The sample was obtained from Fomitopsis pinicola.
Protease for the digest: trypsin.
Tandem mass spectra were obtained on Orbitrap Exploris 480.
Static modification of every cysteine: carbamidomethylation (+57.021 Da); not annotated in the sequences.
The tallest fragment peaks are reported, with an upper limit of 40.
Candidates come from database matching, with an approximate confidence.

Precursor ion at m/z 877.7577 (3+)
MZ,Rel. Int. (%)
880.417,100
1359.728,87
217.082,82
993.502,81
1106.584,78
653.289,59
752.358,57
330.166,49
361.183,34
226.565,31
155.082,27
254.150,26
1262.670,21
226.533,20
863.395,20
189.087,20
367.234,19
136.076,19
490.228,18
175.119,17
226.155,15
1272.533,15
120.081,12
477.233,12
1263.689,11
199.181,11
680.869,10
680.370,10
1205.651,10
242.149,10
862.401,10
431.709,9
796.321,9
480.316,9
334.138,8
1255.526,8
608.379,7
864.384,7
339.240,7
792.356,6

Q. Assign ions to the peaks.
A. 175.119 [y1 +R], 361.183 [y3 +GE], 490.228 [y4 +E], 653.289 [y5 +Y], 752.358 [y6 +V], 880.417 [y7 +Q], 993.502 [y8 +I], 1106.584 [y9 +L], 1205.651 [y10 +V], 1262.670 [y11 +G], 1359.728 [y12 +P], 680.370 [y12++], 217.082 [b2 +SE], 330.166 [b3 +I], 477.233 [b4 +F], 1272.533 [b11], 862.401 [y7-H2O], 863.395 [y7-NH3], 431.709 [y7-H2O++], 189.087 [a2], 155.082 [int. PG], 242.149 [int. IQ], 254.150 [int. PGV], 367.234 [int. PGVL], 480.316 [int. PGVLI], 608.379 [int. PGVLIQ], 120.081 [Imm-F], 136.076 [Imm-Y], 680.869 [y12++ iso1]

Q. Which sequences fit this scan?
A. SEIFSTYSDNQPGVLIQVYEGER (secure, 99%)

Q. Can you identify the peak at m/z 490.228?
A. The peak at m/z 490.228 belongs to y4, i.e. the last 4 residues (EGER), charge 1+.

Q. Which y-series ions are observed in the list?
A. y1, y3, y4, y5, y6, y7, y8, y9, y10, y11 and y12.